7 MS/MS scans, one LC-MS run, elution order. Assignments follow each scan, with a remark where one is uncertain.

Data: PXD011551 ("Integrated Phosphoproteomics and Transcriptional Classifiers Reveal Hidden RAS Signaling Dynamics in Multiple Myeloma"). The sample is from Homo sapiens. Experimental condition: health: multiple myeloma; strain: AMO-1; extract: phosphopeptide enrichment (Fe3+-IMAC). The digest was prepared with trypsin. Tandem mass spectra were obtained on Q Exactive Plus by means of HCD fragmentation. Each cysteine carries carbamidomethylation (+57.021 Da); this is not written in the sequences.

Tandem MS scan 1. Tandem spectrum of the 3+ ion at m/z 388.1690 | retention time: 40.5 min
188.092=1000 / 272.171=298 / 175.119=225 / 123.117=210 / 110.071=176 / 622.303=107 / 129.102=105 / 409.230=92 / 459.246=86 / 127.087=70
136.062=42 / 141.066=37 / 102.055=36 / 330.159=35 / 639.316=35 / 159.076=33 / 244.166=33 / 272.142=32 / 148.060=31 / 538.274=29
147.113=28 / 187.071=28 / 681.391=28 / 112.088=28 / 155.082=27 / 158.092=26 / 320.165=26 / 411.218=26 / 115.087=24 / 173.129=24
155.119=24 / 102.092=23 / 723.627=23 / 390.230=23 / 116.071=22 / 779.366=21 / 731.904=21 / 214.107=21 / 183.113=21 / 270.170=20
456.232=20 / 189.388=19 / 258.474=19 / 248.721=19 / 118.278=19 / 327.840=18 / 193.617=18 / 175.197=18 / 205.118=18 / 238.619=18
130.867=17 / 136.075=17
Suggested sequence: NES(ph)LTEHPR, firm
Cleavages seen: 5 of 8; Observed mass: 1161.485 Da
Peak assignments:
ion	m/z
y1	175.119
y2	272.171
y3	409.230
y3++	205.118
y4	538.274
y5	639.316
y5++	320.165
y1-NH3	158.092
y5-NH3	622.303
y7-H3PO4++	411.218
imm. E	102.055
imm. H	110.071
imm. R-NH3	112.088

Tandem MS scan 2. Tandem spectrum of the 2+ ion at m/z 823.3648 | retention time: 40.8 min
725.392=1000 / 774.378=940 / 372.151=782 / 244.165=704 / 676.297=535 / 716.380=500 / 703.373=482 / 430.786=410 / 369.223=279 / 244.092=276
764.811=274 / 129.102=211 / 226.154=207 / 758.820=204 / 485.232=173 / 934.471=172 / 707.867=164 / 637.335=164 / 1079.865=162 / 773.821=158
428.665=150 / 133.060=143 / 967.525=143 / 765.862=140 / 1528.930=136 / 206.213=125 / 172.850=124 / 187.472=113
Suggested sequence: DQQLEPKKS(ph)TS(ph)PK, tentative; or DQQLEPKKST(ph)S(ph)PK, tentative
Same sequence; the site is what is uncertain.
Observed mass: 1644.715 Da
Peak assignments for the first candidate:
ion	m/z
y2	244.165
y12++	765.862
b2	244.092
b3	372.151
b4	485.232
b8	967.525
y1-H2O	129.102
y2-H2O	226.154
y8-H3PO4	934.471
precursor-H3PO4++	774.378

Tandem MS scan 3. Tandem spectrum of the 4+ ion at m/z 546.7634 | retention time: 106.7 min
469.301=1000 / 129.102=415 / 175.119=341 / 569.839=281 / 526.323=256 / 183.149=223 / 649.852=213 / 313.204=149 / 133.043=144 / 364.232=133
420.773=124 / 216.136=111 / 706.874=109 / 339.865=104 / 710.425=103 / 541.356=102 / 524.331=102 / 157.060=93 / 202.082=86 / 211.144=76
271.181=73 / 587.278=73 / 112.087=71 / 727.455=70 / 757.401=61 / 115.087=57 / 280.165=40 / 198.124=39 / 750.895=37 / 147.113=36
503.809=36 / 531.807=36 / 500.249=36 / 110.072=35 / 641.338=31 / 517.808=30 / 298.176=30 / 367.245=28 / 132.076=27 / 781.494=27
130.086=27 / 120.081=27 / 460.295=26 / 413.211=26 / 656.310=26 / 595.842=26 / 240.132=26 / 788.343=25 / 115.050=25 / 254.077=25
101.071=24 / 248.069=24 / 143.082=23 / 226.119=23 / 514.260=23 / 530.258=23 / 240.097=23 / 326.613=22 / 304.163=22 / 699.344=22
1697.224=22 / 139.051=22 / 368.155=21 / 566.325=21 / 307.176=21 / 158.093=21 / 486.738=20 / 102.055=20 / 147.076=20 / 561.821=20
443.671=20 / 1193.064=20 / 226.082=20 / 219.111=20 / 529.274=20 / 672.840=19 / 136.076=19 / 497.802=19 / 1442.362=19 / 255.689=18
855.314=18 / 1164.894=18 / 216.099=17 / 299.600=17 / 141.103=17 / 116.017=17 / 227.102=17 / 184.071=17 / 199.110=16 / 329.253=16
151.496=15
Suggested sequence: SKS(ph)QSSSNCSNPISVPLRR, tentative; or SKSQS(ph)SSNCSNPISVPLRR, speculative; or SKSQSS(ph)SNCSNPISVPLRR, speculative; or S(ph)KSQSSSNCSNPISVPLRR, speculative
Same sequence; the site is what is uncertain.
Observed mass: 2183.024 Da
Peak assignments for the first candidate:
ion	m/z
y1	175.119
y4	541.356
y4++	271.181
y6	727.455
y6++	364.232
y7++	420.773
y8++	469.301
y8+++	313.204
y9++	526.323
y10++	569.839
y11++	649.852
y12++	706.874
b2	216.136
b8++	443.671
y1-NH3	158.093
y4-NH3	524.331
y6-NH3	710.425
y8-H2O++	460.295
y9-NH3++	517.808
y11-NH3++	641.338
b2-H2O	198.124
b2-NH3	199.110
b3-H3PO4++	143.082
b4-H3PO4	413.211
b5-H3PO4	500.249
b6-H3PO4	587.278
b8-H3PO4	788.343
internal-PI-CO	183.149
internal-SN-H2O	184.071
internal-SN	202.082
internal-PI	211.144
internal-QS	216.099
internal-CS	248.069
internal-PIS-H2O	280.165
internal-PIS	298.176
internal-PLR	367.245
imm. Q	101.071
imm. R-NH3	112.087
imm. C(cam)	133.043

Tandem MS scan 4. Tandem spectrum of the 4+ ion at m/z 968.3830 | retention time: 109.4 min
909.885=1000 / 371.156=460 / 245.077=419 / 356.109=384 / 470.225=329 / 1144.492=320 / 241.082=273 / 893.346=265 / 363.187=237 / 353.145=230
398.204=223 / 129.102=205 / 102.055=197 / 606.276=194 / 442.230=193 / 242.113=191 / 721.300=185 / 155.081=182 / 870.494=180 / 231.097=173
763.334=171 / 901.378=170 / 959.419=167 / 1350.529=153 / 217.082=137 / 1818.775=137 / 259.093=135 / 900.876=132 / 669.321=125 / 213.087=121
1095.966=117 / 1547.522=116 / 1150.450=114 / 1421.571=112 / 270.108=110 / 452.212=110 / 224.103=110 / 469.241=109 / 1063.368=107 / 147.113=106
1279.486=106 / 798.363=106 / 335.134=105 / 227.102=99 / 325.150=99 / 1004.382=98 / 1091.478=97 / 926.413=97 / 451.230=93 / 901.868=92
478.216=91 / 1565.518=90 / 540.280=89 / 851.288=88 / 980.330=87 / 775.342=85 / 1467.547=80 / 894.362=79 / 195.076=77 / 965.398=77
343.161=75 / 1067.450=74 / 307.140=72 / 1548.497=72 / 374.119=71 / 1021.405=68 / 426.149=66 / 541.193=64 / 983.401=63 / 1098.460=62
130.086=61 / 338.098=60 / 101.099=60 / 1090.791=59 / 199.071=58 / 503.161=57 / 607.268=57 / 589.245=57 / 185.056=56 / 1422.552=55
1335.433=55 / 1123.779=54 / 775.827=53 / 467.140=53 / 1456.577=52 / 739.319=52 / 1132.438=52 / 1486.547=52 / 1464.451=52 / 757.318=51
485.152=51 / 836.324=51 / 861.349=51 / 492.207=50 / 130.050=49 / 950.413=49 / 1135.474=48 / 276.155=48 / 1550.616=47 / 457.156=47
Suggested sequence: EEDEPEERS(ph)GDETPGSEVPGDKAAEEQGDDQDSEK, fair; or EEDEPEERSGDET(ph)PGSEVPGDKAAEEQGDDQDSEK, speculative
Same sequence; the site is what is uncertain.
Observed mass: 3869.503 Da
Peak assignments for the first candidate:
ion	m/z
y1	147.113
y2	276.155
y3	363.187
y4	478.216
y5	606.276
y6	721.300
y7	836.324
y8	893.346
y9	1021.405
y10	1150.450
y11	1279.486
y12	1350.529
y13	1421.571
y14++	775.342
y16++	861.349
y17	1818.775
y17++	909.885
y18++	959.419
y20++	1067.450
y21++	1095.966
y22++	1144.492
y22+++	763.334
b2	259.093
b3	374.119
b4	503.161
y1-H2O	129.102
y1-NH3	130.086
y5-NH3	589.245
y9-NH3	1004.382
y10-H2O	1132.438
y17-H2O++	900.876
y17-NH3++	901.378
y18-H2O++	950.413
b2-H2O	241.082
b3-H2O	356.109
b4-H2O	485.152
b11-H2O	1335.433
b13-H2O	1565.518
a1	102.055
a2	231.097
internal-PG	155.081
internal-SE-H2O	199.071
internal-SE	217.082
internal-PGS-H2O	224.103
internal-EP	227.102
internal-PGS	242.113
internal-ED	245.077
internal-PGD	270.108
internal-TPGS	343.161
internal-PGSE	371.156
internal-PGDK	398.204
internal-PGDKA	469.241
internal-PGSEV	470.225
internal-PGDKAA	540.280

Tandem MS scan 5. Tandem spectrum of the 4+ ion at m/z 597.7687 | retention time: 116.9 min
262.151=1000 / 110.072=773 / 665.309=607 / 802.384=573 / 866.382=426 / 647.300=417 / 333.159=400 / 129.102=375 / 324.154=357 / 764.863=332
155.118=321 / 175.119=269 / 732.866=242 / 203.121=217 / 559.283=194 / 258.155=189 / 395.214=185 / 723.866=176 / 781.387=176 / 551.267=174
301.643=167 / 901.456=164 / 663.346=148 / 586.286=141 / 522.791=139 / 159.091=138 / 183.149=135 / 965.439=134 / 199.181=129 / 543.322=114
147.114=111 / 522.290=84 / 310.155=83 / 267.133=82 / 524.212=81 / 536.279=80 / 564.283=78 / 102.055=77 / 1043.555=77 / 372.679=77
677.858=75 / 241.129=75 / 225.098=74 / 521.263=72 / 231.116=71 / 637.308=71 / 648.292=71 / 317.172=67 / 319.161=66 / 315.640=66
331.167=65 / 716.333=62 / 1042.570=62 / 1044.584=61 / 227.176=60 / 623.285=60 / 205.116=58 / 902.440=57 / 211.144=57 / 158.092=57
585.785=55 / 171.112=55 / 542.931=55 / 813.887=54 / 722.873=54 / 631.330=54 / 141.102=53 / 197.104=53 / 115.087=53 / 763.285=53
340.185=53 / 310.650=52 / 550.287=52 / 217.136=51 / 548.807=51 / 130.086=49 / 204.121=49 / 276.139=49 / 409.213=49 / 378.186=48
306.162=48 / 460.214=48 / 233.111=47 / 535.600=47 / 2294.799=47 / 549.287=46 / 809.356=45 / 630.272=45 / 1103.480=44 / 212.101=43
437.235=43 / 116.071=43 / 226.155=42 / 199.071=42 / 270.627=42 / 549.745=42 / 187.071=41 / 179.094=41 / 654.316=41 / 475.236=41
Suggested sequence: TRHS(ph)SNPPLESHVGWVM(ox)DSR, tentative; or TRHSS(ph)NPPLESHVGWVM(ox)DSR, tentative
Same sequence; the site is what is uncertain.
Observed mass: 2387.046 Da
Peak assignments for the first candidate:
ion	m/z
y1	175.119
y2	262.151
y4	524.212
y5	623.285
y6	809.356
y7	866.382
y8	965.439
y12++	716.333
y13++	764.863
b2	258.155
b3	395.214
b6	763.285
y1-NH3	158.092
y4-CH4SO	460.214
y5-CH4SO	559.283
y7-CH4SO	802.384
y8-CH4SO	901.456
y13-CH4SO++	732.866
b2-NH3	241.129
b3-NH3	378.186
b5-H3PO4	551.267
b5-H3PO4++	276.139
b6-H3PO4	665.309
b6-H3PO4++	333.159
internal-PL-CO	183.149
internal-SH-CO	197.104
internal-PL	211.144
internal-NP	212.101
internal-SH	225.098
internal-PLE	340.185
internal-PLESHV	663.346
imm. E	102.055
imm. H	110.072
imm. W	159.091

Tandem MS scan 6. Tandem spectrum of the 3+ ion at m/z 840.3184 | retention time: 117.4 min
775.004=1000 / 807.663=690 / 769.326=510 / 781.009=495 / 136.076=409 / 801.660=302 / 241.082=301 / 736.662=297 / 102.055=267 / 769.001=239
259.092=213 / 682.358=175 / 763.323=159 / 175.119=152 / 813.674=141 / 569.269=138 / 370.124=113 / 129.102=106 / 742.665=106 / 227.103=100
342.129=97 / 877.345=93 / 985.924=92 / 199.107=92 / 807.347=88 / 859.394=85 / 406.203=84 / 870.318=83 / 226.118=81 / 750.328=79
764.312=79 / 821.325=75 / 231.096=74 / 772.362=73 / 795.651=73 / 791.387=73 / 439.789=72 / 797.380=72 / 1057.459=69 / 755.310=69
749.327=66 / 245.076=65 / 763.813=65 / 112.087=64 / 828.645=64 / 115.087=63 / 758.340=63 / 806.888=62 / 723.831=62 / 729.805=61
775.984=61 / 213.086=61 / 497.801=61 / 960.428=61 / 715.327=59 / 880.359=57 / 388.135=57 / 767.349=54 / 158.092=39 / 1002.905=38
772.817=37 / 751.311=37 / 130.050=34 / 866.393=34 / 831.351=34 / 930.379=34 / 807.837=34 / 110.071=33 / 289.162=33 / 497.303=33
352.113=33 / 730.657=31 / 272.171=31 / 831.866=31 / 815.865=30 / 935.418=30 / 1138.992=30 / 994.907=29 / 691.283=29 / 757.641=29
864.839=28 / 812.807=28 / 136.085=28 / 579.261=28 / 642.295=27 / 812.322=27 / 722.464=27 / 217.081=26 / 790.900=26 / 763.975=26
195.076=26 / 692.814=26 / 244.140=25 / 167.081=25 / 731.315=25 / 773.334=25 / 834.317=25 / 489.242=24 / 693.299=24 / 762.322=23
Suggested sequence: DGYGGSRDS(ph)YSSSRS(ph)DLYSSGR, speculative; or DGYGGSRDS(ph)YSSS(ph)RSDLYSSGR, speculative; or DGYGGSRDS(ph)YS(ph)SSRSDLYSSGR, speculative; or DGYGGSRDS(ph)YSS(ph)SRSDLYSSGR, speculative
Same sequence; the site is what is uncertain.
Observed mass: 2517.933 Da
Peak assignments for the first candidate:
ion	m/z
y1	175.119
y4	406.203
y5	569.269
y6	682.358
y7	797.380
y12++	691.283
y13++	772.817
b7	693.299
y1-NH3	158.092
y8-H3PO4	866.393
y12-H3PO4++	642.295
y13-H3PO4++	723.831
y13-H2O++	763.813
y13-NH3++	764.312
y14-H3PO4++	807.347
y15-H3PO4++	864.839
b9-H3PO4	877.345
b15-H3PO4++	812.807
b16-H3PO4++	870.318
precursor-H3PO4+++	807.663
precursor-H2O+++	834.317
imm. R-NH3	112.087
imm. Y	136.076

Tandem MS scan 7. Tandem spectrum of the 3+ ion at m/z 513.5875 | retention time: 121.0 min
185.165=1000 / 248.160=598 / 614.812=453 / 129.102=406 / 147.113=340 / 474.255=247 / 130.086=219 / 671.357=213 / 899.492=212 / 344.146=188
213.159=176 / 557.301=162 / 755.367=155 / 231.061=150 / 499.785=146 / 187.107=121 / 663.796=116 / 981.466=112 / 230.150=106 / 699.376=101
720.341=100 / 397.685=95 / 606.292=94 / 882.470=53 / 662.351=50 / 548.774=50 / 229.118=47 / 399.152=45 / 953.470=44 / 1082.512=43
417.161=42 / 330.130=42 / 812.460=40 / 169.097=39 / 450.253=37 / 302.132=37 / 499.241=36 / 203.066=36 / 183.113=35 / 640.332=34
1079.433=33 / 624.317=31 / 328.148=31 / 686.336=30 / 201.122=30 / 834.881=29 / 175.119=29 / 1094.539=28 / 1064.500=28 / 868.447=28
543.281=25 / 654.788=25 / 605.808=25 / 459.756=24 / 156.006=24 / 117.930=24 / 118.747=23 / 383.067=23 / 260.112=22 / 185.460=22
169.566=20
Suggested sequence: VLDDVSIRS(ph)PETK, firm
Cleavages seen: 8 of 12; Observed mass: 1537.741 Da
Peak assignments:
ion	m/z
y1	147.113
y2	248.160
y4	474.255
y8++	499.241
y9++	548.774
y10++	606.292
y11++	663.796
y12++	720.341
b2	213.159
y1-H2O	129.102
y1-NH3	130.086
y2-H2O	230.150
y4-NH3++	229.118
y5-H3PO4	543.281
y6-H3PO4	699.376
y7-H3PO4	812.460
y8-H3PO4	899.492
y8-H3PO4++	450.253
y9-H3PO4++	499.785
y10-H3PO4++	557.301
y11-H3PO4++	614.812
y11-H2O++	654.788
y12-H3PO4++	671.357
a2	185.165
internal-VS-H2O	169.097
internal-SI-H2O	183.113
internal-VS	187.107
internal-SI	201.122
internal-DD-CO	203.066
internal-DD	231.061
internal-DVS	302.132
internal-PET	328.148
internal-DDV	330.130
internal-LDD	344.146
internal-DDVS	417.161